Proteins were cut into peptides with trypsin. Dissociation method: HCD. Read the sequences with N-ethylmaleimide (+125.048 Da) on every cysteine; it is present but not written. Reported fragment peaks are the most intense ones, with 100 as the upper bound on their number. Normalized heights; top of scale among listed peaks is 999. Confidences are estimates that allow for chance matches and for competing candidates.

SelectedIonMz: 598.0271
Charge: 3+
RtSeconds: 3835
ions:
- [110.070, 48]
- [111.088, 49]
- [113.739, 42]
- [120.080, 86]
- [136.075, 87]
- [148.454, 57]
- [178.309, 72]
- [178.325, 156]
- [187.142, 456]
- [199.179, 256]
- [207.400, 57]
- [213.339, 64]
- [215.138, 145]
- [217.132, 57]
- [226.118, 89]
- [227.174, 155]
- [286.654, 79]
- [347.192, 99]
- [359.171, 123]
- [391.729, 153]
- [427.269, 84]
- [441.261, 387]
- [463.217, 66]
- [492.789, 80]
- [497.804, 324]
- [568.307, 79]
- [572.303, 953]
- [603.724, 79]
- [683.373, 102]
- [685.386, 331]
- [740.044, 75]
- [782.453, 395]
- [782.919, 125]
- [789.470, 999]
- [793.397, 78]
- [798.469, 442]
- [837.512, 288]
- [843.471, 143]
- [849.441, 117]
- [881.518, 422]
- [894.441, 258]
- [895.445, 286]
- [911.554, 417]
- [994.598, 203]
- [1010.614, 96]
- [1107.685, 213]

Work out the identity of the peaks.
mz,ion
347.19,y3
572.30,y5
286.65,y5²⁺
685.39,y6
798.47,y7
911.55,y8
1010.61,y9
789.47,y14²⁺
215.14,b2
782.45,b7
391.73,b7²⁺
881.52,b8
441.26,b8²⁺
994.60,b9
497.80,b9²⁺
1107.69,b10
187.14,a2
199.18,int IL-CO
226.12,int PQ
227.17,int IL

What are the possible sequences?
TISRPQVVILIPQAEK (0.99)